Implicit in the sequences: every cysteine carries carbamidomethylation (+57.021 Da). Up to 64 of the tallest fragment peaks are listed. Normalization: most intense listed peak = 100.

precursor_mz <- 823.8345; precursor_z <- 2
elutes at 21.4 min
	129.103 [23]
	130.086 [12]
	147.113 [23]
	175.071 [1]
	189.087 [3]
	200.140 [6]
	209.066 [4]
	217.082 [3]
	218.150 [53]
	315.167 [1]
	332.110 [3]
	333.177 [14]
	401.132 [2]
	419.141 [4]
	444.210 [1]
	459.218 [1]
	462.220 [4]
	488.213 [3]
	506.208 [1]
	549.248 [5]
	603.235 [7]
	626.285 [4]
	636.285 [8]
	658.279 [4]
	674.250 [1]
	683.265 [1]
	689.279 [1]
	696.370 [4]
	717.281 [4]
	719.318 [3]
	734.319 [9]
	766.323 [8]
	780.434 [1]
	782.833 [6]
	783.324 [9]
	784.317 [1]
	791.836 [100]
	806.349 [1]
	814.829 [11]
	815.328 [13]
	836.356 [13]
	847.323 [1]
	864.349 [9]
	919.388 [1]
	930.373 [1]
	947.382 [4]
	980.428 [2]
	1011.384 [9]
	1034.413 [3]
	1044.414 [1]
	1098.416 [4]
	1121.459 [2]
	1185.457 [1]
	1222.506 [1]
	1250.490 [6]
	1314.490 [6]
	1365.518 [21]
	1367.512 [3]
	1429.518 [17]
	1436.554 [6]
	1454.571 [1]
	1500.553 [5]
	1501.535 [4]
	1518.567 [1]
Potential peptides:
1) DTDRDNFM[Oxidation]SSEDAK [0.99]
Mods: oxidation on M8 | Mass error: +1.1 ppm | Matched intensity: 91% | Bonds covered: 13 of 13 | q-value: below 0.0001
Fragment matches:
* 129.103 = y1-18
* 130.086 = y1-17
* 147.113 = y1
* 175.071 = int. SS
* 189.087 = a2
* 200.140 = y2-18
* 217.082 = b2
* 218.150 = y2
* 315.167 = y3-18
* 332.110 = b3
* 333.177 = y3
* 419.141 = int. SSED
* 444.210 = y4-18
* 462.220 = y4
* 488.213 = b4
* 549.248 = y5
* 603.235 = b5
* 626.285 = y11-64^2
* 636.285 = y6
* 658.279 = y11^2
* 717.281 = b6
* 719.318 = y7-64
* 734.319 = y13-64^2
* 766.323 = y13^2
* 783.324 = y7
* 791.836 = precursor-64^2
* 814.829 = precursor-18^2
* 815.328 = precursor-17^2
* 836.356 = a7
* 847.323 = b7-17
* 864.349 = b7
* 947.382 = b8-64
* 980.428 = y9-64
* 1011.384 = b8
* 1034.413 = b9-64
* 1098.416 = b9
* 1185.457 = b10
* 1250.490 = b11-64
* 1314.490 = b11
* 1365.518 = b12-64
* 1429.518 = b12
* 1436.554 = b13-64
* 1500.553 = b13

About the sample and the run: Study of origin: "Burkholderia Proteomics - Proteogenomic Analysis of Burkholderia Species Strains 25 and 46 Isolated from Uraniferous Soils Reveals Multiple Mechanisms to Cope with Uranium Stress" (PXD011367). The sample derives from Burkholderia sp. H5.7(2011). Digested with trypsin. Analysis was carried out on Q Exactive.